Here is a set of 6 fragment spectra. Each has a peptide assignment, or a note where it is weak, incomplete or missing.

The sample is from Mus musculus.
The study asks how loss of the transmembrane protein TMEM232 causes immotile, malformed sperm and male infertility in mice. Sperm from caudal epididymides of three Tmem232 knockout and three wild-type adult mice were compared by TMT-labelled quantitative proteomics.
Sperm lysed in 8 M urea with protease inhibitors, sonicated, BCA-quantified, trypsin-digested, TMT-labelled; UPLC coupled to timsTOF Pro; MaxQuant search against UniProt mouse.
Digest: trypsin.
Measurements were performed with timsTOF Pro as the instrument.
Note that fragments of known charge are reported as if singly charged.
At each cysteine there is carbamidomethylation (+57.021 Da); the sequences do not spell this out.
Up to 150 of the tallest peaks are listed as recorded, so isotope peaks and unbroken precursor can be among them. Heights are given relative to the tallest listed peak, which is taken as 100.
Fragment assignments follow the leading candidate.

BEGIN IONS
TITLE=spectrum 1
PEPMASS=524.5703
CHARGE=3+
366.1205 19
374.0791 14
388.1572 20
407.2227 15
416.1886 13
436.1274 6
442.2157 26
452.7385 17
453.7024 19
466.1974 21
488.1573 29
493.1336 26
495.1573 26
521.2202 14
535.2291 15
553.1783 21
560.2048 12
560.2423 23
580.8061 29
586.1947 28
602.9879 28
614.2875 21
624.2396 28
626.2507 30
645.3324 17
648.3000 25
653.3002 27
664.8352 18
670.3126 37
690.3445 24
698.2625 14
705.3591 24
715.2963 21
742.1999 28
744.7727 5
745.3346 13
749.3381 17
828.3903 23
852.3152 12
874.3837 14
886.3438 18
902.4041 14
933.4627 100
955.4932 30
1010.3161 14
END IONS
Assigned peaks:
416.1886: y7 2+
653.3002: y11 2+
828.3903: b7
Shortlist: {"EHSLHHSHEMAEK": 0.40}

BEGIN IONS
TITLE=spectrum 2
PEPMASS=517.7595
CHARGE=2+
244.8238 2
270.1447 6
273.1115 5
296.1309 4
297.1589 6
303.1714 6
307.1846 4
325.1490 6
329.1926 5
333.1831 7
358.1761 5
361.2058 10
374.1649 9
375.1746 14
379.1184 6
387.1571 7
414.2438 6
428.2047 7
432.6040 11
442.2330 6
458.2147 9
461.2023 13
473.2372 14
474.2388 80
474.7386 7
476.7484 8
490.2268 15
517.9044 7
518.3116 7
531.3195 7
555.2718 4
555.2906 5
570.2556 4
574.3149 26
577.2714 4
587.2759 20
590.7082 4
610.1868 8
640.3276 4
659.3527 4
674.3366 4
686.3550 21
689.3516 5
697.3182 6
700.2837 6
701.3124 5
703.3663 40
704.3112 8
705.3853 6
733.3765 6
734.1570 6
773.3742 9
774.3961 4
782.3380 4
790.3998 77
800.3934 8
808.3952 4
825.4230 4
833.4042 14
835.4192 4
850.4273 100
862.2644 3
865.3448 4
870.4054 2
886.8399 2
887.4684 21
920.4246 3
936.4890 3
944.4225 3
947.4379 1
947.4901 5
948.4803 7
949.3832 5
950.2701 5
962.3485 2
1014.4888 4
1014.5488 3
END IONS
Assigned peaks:
361.2058: y3 +VDK
574.3149: y5 +VN
703.3663: y6 +E
850.4273: y7 +F
947.4901: y8 +P
474.2388: y8 2+
461.2023: b4
773.3742: b7 +VNV
458.2147: y4-NH3
833.4042: y7-NH3
870.4054: b8-H2O
473.2372: internal PFEV
490.2268: internal FEVN
587.2759: internal PFEVN
474.7386: y8 2+ 13C
Shortlist: {"SPFEVNVDK": 0.85}
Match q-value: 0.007

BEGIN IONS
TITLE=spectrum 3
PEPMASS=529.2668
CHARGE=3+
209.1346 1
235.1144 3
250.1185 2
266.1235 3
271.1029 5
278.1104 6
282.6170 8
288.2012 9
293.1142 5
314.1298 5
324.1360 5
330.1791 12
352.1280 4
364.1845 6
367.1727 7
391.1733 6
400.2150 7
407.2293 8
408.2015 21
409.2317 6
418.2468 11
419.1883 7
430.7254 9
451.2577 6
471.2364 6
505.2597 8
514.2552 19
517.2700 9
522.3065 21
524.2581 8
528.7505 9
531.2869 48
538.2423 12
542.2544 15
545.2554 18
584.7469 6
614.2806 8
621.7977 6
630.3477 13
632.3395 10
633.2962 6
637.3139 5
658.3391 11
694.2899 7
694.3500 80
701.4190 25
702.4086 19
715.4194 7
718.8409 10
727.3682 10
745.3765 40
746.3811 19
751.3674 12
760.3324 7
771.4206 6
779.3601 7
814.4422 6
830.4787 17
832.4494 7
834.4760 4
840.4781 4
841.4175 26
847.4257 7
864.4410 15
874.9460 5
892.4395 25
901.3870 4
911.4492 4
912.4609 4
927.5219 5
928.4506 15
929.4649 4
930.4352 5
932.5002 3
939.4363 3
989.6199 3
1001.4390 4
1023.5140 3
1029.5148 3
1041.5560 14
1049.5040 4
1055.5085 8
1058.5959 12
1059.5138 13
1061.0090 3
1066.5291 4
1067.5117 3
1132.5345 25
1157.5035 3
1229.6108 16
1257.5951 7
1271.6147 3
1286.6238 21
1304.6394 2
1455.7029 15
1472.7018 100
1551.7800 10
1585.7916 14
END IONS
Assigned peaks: no assignments
Shortlist: unidentified

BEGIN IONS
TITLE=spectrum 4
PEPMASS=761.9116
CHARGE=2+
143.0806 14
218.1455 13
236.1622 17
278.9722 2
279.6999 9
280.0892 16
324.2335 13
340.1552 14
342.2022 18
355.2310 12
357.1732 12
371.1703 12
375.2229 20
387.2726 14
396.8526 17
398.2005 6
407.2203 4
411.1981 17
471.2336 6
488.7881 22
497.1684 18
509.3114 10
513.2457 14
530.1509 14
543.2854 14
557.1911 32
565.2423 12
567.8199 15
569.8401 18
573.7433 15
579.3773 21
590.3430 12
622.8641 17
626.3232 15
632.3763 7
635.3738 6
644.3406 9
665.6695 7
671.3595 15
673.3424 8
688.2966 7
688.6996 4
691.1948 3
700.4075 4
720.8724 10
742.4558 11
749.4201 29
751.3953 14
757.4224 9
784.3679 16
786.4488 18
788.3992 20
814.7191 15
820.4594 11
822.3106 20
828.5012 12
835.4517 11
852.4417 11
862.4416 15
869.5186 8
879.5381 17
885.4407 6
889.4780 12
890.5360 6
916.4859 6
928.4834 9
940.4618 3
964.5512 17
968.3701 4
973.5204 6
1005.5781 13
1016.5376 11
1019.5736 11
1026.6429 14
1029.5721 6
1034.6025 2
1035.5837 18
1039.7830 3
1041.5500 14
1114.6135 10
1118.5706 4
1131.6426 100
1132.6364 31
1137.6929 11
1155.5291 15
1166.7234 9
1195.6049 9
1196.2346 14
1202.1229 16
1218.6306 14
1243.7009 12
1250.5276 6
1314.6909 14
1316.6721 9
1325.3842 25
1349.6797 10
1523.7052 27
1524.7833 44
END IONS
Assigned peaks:
375.2229: y3 +LDK
635.3738: y5 +FI
749.4201: y6 +N
1034.6025: y9 +ATI
1131.6426: y10 +P
622.8641: y11 2+ +L
1114.6135: y10-NH3
1132.6364: y10 13C
Shortlist: {"YDLPATINFILDK": 0.75}

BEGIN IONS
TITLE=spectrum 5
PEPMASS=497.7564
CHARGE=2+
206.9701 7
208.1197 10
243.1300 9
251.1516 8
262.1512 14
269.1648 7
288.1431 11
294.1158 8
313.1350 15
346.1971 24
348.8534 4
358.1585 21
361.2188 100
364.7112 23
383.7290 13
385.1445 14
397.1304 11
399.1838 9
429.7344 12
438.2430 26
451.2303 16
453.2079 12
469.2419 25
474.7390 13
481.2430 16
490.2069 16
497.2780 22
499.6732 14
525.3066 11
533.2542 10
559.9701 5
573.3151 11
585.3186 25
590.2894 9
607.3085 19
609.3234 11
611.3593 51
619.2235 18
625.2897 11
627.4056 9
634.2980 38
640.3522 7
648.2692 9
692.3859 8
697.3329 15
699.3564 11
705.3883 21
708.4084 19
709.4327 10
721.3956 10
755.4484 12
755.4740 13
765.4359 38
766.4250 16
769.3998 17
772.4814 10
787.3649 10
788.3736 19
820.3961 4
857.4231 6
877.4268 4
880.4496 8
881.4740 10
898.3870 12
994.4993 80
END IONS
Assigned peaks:
262.1512: y2 +SR
361.2188: y3 +V
611.3593: y5 +LH
708.4084: y6 +P
765.4359: y7 +G
880.4496: y8 +D
469.2419: y9 2+ +G
634.2980: b7
820.3961: b9 +VS
481.2430: y4-NH3
346.1971: y6-NH3 2+
994.4993: p
Shortlist: {"GGDGPLHVSR": 0.95}
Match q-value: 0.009

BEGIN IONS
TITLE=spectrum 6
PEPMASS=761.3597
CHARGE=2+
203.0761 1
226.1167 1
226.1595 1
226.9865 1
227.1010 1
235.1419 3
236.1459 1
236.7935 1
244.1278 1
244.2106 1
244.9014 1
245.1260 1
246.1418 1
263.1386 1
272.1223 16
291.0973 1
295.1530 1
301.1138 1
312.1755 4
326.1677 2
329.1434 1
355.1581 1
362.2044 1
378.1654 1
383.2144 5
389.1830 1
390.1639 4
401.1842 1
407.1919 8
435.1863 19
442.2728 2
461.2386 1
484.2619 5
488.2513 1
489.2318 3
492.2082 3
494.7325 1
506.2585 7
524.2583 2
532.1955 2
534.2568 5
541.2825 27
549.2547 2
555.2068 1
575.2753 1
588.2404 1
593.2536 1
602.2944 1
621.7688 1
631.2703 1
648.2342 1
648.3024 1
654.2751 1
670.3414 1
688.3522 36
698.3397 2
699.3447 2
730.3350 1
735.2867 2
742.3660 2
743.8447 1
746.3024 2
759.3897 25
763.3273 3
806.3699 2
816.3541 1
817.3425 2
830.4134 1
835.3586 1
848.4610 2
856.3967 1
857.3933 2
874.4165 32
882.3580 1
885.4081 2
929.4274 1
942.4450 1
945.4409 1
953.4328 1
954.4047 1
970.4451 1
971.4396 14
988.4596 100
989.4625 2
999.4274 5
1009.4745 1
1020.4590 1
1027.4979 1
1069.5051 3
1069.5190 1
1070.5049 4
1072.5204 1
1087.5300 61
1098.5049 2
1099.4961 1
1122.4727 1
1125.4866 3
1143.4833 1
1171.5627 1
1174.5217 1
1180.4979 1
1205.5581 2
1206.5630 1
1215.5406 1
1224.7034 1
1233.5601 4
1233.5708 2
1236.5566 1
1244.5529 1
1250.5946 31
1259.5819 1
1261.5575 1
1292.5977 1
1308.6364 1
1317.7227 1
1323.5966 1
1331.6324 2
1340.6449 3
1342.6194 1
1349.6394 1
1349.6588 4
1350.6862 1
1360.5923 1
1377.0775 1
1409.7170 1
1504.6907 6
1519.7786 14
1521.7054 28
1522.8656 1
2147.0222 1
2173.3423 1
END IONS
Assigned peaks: no assignments
Shortlist: no confident match